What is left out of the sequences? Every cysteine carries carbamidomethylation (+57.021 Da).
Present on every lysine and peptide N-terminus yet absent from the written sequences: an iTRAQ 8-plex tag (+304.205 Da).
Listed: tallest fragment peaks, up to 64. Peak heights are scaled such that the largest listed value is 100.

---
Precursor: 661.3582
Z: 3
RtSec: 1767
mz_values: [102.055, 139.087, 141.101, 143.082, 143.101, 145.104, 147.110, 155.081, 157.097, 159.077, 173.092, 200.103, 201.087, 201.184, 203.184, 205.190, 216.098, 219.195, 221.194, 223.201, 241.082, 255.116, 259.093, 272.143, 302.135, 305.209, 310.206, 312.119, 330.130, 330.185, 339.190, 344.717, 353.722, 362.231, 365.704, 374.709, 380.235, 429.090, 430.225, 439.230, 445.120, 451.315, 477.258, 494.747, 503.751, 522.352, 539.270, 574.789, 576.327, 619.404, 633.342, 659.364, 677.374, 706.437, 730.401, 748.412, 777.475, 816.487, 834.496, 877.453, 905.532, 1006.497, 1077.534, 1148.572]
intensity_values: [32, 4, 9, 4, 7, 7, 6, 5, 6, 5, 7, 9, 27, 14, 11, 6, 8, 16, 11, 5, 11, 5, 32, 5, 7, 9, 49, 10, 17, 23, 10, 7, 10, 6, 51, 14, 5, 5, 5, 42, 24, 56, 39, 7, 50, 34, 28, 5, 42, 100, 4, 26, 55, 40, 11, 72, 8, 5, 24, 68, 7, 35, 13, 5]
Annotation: 451.32 y1; 522.35 y2; 619.40 y3; 310.21 y3++; 706.44 y4; 353.72 y4++; 777.48 y5; 834.50 y6; 905.53 y7; 362.23 b1; 477.26 b2; 576.33 b3; 677.37 b4; 748.41 b5; 877.45 b6; 1006.50 b7; 1077.53 b8; 1148.57 b9; 344.72 y4-H2O++; 380.24 y5-H2O++; 816.49 y6-H2O; 659.36 b4-H2O; 730.40 b5-H2O; 143.08 int(AA); 155.08 int(TA-H2O); 159.08 int(AS); 173.09 int(TA); 200.10 int(AAG); 201.09 int(AE); 216.10 int(GAS); 241.08 int(EE-H2O); 259.09 int(EE); 302.14 int(TAE); 312.12 int(AEE-H2O); 330.13 int(AEE); 102.06 E immonium; 305.21 tag ion
Suggested sequence: GDVTAEEAAGASPAK 99%
Elemental formula: C70[13C]14H140N22[15N]2O30
Error: -2.5 ppm
Matched intensity: 70%
Cleavages seen: 14 of 14
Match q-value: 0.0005
Neutral mass: 1981.053 Da

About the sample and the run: Species: Rattus rattus. Experimental condition: material: INS-1E insulinoma cells; strain: INS-1E. Proteins were digested with trypsin. Spectra were acquired by HCD fragmentation; the instrument was LTQ Orbitrap Velos.